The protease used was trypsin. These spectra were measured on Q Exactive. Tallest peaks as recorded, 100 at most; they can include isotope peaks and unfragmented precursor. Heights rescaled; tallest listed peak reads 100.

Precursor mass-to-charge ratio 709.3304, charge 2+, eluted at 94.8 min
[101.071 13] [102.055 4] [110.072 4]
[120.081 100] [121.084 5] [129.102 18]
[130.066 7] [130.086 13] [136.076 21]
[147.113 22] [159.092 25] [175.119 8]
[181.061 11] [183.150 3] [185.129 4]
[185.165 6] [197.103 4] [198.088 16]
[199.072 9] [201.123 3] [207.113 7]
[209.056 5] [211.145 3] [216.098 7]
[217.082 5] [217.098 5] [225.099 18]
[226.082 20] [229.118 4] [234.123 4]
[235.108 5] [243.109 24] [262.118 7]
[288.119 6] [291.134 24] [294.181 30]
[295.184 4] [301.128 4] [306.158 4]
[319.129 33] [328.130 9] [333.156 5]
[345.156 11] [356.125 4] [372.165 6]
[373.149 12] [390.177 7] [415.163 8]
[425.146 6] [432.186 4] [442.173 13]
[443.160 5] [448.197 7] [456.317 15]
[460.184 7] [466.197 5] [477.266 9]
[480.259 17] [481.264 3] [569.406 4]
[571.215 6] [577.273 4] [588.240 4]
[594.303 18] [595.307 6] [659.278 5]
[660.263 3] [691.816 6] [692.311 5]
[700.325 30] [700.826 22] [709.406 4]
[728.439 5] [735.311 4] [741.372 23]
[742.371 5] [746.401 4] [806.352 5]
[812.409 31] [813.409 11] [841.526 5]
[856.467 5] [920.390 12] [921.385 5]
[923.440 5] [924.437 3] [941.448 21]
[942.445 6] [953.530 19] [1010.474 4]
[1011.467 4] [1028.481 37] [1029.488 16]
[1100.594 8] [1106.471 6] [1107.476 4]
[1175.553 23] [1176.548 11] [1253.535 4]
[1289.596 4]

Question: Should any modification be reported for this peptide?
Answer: No, none to report.

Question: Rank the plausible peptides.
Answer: QNFSEAFNWFK, 0.99

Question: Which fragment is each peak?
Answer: [(101.071, "a1"), (102.055, "immonium E"), (120.081, "immonium F"), (121.084, "immonium F iso1"), (129.102, "y1-H2O"), (130.086, "y1-NH3"), (147.113, "y1"), (159.092, "immonium W"), (199.072, "internal SE-H2O"), (207.113, "internal FS-CO"), (217.082, "internal SE"), (217.098, "internal FS-H2O"), (225.099, "b2-H2O"), (226.082, "b2-NH3"), (234.123, "internal NF-CO"), (235.108, "internal FS"), (243.109, "b2"), (262.118, "internal NF"), (288.119, "internal SEA"), (294.181, "y2"), (295.184, "y2 iso1"), (301.128, "internal NW"), (333.156, "internal AFN"), (372.165, "b3-H2O"), (373.149, "b3-NH3"), (390.177, "b3"), (448.197, "internal FNW"), (460.184, "b4-NH3"), (480.259, "y3"), (481.264, "y3 iso1"), (577.273, "y4-NH3"), (588.240, "b5-H2O"), (594.303, "y4"), (595.307, "y4 iso1"), (659.278, "b6-H2O"), (660.263, "b6-NH3"), (700.325, "parent-H2O^2"), (700.826, "parent-H2O^2 iso1"), (741.372, "y5"), (742.371, "y5 iso1"), (806.352, "b7-H2O"), (812.409, "y6"), (813.409, "y6 iso1"), (920.390, "b8-H2O"), (921.385, "b8-H2O iso1"), (923.440, "y7-H2O"), (924.437, "y7-H2O iso1"), (941.448, "y7"), (942.445, "y7 iso1"), (1010.474, "y8-H2O"), (1028.481, "y8"), (1029.488, "y8 iso1"), (1106.471, "b9-H2O"), (1107.476, "b9-H2O iso1"), (1175.553, "y9"), (1176.548, "y9 iso1"), (1253.535, "b10-H2O"), (1289.596, "y10")]

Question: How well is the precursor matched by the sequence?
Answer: Theory gives m/z 709.3304; the error is then 0.0 ppm.

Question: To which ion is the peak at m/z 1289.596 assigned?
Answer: The annotation at m/z 1289.596 is y10, which stands for the last 10 residues (NFSEAFNWFK), charge 1+.

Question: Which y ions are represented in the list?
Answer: y1, y2, y3, y4, y5, y6, y7, y8, y9 and y10.

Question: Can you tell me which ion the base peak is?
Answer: The peak at m/z 120.081 comes from immonium F, that is, the immonium ion of phenylalanine.